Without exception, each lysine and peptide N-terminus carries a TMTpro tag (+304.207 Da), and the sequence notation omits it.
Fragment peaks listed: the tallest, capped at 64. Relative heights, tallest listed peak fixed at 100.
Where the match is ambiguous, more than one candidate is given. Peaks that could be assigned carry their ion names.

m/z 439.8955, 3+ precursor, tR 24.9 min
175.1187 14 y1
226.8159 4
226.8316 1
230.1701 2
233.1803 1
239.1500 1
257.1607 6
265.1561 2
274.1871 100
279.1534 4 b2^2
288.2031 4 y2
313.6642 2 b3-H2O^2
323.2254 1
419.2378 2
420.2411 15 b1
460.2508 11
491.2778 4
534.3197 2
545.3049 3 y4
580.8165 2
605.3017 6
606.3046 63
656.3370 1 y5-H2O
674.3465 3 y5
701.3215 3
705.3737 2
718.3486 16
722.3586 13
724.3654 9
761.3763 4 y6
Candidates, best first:
  DHSEQELR 99%
Molecular formula: C48[13C]7H89N15[15N]2O20
Calculated mass: 1316.6645 Da
Mass error: +0.1 ppm
Bond coverage: 6 of 7
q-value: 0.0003
Measured neutral mass: 1316.665 Da

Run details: Proteolytic enzyme: trypsin. Measurements were performed with Orbitrap Fusion Lumos as the instrument.